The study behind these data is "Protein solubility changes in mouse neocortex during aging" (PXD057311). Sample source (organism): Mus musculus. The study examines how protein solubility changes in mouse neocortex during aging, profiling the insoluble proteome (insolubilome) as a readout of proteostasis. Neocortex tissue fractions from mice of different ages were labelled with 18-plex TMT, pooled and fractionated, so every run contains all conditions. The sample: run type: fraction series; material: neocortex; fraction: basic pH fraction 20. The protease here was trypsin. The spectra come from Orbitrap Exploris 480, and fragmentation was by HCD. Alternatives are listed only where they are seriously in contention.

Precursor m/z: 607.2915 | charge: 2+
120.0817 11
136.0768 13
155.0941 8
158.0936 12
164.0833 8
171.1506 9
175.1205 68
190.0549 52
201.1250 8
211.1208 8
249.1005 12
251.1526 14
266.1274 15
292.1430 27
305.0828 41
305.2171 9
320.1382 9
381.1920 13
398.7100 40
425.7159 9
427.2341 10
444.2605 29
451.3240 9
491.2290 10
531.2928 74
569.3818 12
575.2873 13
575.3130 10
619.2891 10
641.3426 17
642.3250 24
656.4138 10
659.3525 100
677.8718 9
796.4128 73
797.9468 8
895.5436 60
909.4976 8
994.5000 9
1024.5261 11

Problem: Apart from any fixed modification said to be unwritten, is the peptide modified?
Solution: Yes; acetylation on the N-terminus and oxidation on M1.

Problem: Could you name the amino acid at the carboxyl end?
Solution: Arginine, i.e. R.

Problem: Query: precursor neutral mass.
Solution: The m/z less the proton mass (1.00728), all multiplied by 2, is 1212.568 Da.

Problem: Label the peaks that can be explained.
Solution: 158.0936 -> y1-NH3; 175.1205 -> y1; 190.0549 -> b1; 251.1526 -> int. LH; 266.1274 -> int. HQ; 305.0828 -> b2; 398.7100 -> y7++; 427.2341 -> y4-NH3; 444.2605 -> y4; 491.2290 -> b4-CH4SO; 531.2928 -> y5; 575.2873 -> precursor-CH4SO++; 619.2891 -> b5-CH4SO; 641.3426 -> y6-H2O; 642.3250 -> y6-NH3; 659.3525 -> y6; 796.4128 -> y7; 909.4976 -> y8; 1024.5261 -> y9

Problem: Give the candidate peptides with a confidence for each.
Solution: [+42.0106]-M[+15.9949]DLHQSPTAR, 0.99

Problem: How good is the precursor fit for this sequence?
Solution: m/z (calc) = 607.2851; error = +10.5 ppm.

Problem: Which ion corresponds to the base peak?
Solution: m/z 659.3525 is assigned as y6, that is, the last 6 residues (QSPTAR), charge 1+.

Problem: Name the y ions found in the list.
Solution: y1, y4, y5, y6, y7, y8 and y9.

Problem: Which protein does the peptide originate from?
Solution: Sodium/potassium/calcium exchanger 2 (Slc24a2, Q8BUN9), residues 1 to 10.